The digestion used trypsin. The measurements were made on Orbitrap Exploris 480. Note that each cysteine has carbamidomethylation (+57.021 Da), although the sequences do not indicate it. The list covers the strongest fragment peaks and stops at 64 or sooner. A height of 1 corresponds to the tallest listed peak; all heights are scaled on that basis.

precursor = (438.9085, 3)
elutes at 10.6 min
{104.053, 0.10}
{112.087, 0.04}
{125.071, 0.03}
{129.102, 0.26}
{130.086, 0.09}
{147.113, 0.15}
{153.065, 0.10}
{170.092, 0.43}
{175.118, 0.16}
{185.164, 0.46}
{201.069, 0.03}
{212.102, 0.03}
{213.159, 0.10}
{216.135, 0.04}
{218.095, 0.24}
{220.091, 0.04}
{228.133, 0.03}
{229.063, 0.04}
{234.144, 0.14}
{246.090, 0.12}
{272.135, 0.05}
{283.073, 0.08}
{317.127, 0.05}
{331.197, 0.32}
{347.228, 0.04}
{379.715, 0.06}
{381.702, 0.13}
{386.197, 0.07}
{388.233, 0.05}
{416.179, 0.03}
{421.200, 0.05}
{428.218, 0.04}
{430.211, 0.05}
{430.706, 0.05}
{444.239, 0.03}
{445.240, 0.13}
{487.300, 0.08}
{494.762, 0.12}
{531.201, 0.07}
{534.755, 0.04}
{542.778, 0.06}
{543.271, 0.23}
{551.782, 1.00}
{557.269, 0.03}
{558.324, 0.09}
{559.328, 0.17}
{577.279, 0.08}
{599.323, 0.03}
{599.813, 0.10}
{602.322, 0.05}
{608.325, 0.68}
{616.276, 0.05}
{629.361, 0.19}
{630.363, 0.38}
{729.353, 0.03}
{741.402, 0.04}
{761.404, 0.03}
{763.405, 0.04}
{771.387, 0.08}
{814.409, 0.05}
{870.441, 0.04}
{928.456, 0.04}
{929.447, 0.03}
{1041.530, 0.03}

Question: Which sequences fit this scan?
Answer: VLNTERDVVNR
P(correct): 99%

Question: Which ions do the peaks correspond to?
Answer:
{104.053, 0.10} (?)
{112.087, 0.04} (imm(R-NH3))
{125.071, 0.03} (?)
{129.102, 0.26} (?)
{130.086, 0.09} (?)
{147.113, 0.15} (?)
{153.065, 0.10} (?)
{170.092, 0.43} (?)
{175.118, 0.16} (y1)
{185.164, 0.46} (a2)
{201.069, 0.03} (?)
{212.102, 0.03} (?)
{213.159, 0.10} (b2)
{216.135, 0.04} (?)
{218.095, 0.24} (?)
{220.091, 0.04} (?)
{228.133, 0.03} (LN internal)
{229.063, 0.04} (?)
{234.144, 0.14} (?)
{246.090, 0.12} (?)
{272.135, 0.05} (y2-NH3)
{283.073, 0.08} (?)
{317.127, 0.05} (?)
{331.197, 0.32} (?)
{347.228, 0.04} (?)
{379.715, 0.06} (y6 2+)
{381.702, 0.13} (?)
{386.197, 0.07} (?)
{388.233, 0.05} (y3)
{416.179, 0.03} (?)
{421.200, 0.05} (?)
{428.218, 0.04} (?)
{430.211, 0.05} (?)
{430.706, 0.05} (?)
{444.239, 0.03} (y7 2+)
{445.240, 0.13} (?)
{487.300, 0.08} (y4)
{494.762, 0.12} (y8 2+)
{531.201, 0.07} (?)
{534.755, 0.04} (?)
{542.778, 0.06} (y9-H2O 2+)
{543.271, 0.23} (y9-NH3 2+)
{551.782, 1.00} (y9 2+)
{557.269, 0.03} (?)
{558.324, 0.09} (?)
{559.328, 0.17} (?)
{577.279, 0.08} (?)
{599.323, 0.03} (y10-H2O 2+)
{599.813, 0.10} (y10-NH3 2+)
{602.322, 0.05} (y5)
{608.325, 0.68} (y10 2+)
{616.276, 0.05} (?)
{629.361, 0.19} (?)
{630.363, 0.38} (?)
{729.353, 0.03} (?)
{741.402, 0.04} (y6-NH3)
{761.404, 0.03} (?)
{763.405, 0.04} (?)
{771.387, 0.08} (?)
{814.409, 0.05} (?)
{870.441, 0.04} (y7-NH3)
{928.456, 0.04} (?)
{929.447, 0.03} (?)
{1041.530, 0.03} (?)

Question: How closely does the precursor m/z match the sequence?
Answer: Theoretical m/z = 438.9090, thus error = -1.1 ppm.

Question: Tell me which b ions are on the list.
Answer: b2.

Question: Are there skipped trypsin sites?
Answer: Cleavage was missed after R6, for a total of 1.